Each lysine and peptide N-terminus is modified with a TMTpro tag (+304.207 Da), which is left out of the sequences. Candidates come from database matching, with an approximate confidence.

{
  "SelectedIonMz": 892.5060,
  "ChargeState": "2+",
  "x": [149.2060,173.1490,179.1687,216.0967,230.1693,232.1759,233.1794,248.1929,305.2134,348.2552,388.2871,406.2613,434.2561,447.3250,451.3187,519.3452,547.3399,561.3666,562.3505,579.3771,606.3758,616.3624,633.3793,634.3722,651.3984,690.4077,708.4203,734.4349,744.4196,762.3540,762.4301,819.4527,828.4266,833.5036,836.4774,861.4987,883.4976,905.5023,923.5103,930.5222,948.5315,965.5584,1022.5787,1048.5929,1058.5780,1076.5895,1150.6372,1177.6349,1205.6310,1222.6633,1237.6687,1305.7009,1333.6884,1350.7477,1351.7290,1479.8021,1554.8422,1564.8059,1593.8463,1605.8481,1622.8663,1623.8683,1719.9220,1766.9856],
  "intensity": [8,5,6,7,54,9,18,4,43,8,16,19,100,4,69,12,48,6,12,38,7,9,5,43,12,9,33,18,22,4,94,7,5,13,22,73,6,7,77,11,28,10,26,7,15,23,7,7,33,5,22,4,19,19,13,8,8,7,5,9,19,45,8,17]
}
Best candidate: ELSQVSQEQK, 99%
Modifications: only the fixed ones
Elemental formula: C64[13C]14H132N16[15N]4O26
Calculated mass: 1782.9973 Da
Precursor error: +0.1 ppm
Backbone bonds with an ion: 9 of 9
Species: Mus musculus
Measured neutral mass: 1782.997 Da
Annotation: internal-SQ at 216.0967; tag ion at 305.2134; a1+ at 406.2613; b1+ at 434.2561; y1+ at 451.3187; a2+ at 519.3452; b2+ at 547.3399; y2-H2O+ at 561.3666; y2-NH3+ at 562.3505; y2+ at 579.3771; a3+ at 606.3758; b3-H2O+ at 616.3624; b3+ at 634.3722; y3-H2O+ at 690.4077; y3+ at 708.4203; a4+ at 734.4349; b4-H2O+ at 744.4196; b4+ at 762.4301; y4-NH3+ at 819.4527; a5+ at 833.5036; y4+ at 836.4774; b5+ at 861.4987; prec-H2O++ at 883.4976; y5-H2O+ at 905.5023; y5+ at 923.5103; b6-H2O+ at 930.5222; b6+ at 948.5315; y6+ at 1022.5787; a7+ at 1048.5929; b7-H2O+ at 1058.5780; b7+ at 1076.5895; y7+ at 1150.6372; a8+ at 1177.6349; b8+ at 1205.6310; y8+ at 1237.6687; a9+ at 1305.7009; b9+ at 1333.6884; y9+ at 1350.7477

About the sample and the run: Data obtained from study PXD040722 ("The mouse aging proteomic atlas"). Sample: Mus musculus. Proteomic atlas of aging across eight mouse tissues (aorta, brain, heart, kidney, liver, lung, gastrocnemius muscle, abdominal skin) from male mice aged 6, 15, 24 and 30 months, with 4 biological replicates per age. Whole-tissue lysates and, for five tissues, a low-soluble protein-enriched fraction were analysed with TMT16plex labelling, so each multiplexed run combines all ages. Experimental condition: strain: C57BL/6J; genotype: wild type; mixed in run: ages 6, 15, 24 and 30 months. Protease: trypsin. Instrument used: Orbitrap Fusion Lumos.